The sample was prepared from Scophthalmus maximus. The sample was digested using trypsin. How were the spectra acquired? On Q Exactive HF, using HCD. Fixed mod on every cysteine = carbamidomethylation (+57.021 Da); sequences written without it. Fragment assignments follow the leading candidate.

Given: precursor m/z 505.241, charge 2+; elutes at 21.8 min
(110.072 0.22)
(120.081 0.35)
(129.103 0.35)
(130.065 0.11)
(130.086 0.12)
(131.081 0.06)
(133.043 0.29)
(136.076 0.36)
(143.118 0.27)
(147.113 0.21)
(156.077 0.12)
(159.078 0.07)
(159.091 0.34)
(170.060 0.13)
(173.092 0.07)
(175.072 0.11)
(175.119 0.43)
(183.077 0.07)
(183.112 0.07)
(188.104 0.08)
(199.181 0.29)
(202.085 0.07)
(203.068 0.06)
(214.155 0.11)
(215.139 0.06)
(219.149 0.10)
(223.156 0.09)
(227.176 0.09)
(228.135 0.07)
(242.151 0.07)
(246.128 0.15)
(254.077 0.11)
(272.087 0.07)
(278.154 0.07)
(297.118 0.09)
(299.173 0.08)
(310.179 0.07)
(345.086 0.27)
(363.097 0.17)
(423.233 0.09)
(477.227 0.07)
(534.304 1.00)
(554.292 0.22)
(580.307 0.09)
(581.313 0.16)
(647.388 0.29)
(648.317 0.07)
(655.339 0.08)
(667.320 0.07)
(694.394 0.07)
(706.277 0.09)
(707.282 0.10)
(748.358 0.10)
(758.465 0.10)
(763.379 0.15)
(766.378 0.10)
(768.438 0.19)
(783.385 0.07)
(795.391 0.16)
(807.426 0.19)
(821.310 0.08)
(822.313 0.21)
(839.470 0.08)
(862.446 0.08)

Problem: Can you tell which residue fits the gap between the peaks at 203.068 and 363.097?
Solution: A gap of 160.029 fits cysteine (C) with carbamidomethylation, residue mass 160.031.

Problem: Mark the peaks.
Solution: 175.119 -> y1; 534.304 -> y4; 647.388 -> y5; 807.426 -> y6; 203.068 -> b2; 363.097 -> b3; 345.086 -> b3-18; 175.072 -> a2; 133.043 -> immonium C(cam); 136.076 -> immonium Y

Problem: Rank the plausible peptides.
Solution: DSCLPVYR 98%

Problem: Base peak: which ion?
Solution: Ion: y4. m/z: 534.304. Corresponds to the last 4 residues (PVYR), charge 1+.

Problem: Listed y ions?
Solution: y1, y4, y5 and y6.